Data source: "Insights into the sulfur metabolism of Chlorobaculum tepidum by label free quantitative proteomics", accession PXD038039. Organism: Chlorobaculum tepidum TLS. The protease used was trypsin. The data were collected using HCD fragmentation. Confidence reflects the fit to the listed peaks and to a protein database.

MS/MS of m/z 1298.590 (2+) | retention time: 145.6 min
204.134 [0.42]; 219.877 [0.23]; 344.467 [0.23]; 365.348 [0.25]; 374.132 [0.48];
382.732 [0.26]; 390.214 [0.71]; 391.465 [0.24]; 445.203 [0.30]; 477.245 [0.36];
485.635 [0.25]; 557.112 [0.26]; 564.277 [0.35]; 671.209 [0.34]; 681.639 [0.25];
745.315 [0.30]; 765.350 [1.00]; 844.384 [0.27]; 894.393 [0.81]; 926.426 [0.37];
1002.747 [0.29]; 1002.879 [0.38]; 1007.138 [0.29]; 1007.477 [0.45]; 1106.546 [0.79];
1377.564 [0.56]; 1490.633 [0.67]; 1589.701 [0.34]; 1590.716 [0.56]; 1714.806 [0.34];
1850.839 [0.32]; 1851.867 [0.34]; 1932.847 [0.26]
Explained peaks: 204.134 y2 | 390.214 y3 | 477.245 y4 | 564.277 y5 | 765.350 y8 | 894.393 y9 | 1007.477 y10 | 1106.546 y11 | 1850.839 y17 | 374.132 b4 | 1377.564 b13 | 1490.633 b14 | 1589.701 b15 | 1590.716 b15 iso1
Best match: GSNDVTTAHSDYEIVLEGGSSSWGK - 90%
Modifications: none
Chemical formula: C110H166N30O43
Monoisotopic mass: 2595.1725 Da
From protein: Bacteriochlorophyll a protein (fmoA, Q46393)
Peptide ends: one end was not made by the enzyme